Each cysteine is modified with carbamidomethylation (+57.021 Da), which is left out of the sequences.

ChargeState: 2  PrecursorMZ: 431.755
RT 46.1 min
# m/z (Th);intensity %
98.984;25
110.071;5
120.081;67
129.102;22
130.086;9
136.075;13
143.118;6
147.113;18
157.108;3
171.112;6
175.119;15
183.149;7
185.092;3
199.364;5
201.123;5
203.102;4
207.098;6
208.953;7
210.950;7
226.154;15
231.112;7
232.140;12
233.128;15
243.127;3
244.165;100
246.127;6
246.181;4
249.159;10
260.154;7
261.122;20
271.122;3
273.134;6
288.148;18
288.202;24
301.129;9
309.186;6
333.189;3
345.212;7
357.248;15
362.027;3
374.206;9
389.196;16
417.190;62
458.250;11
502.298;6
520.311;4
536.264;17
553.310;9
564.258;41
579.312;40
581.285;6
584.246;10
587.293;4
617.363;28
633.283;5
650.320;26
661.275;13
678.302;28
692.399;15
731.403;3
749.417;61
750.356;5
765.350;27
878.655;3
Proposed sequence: LGISFTPK
Match confidence: 99%
Calculated monoisotopic mass: 861.4960 Da; Backbone bonds with an ion: 6 of 7; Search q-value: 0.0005
Fragment ions: immonium F (120.081), y1-H2O (129.102), y1-NH3 (130.086), a2 (143.118), y1 (147.113), b2 (171.112), y2-H2O (226.154), y2 (244.165), y3 (345.212), y5 (579.312), y6 (692.399), y7-H2O (731.403), y7 (749.417)
Another precursor seems to contribute: RMEFNPYLPK (3+, m/z 432.22): b2 (288.148), y3 (357.248), b3 (417.190), y4 (520.311), b4 (564.258), y5 (617.363), b5 (678.302)

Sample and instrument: Organism of origin: Schistosoma mansoni. Sample details: material: esophageal fragment of adult worm; time: adult, 45 days after mouse infection. Peptides were produced with trypsin as the protease. Acquisition was done on Q Exactive HF.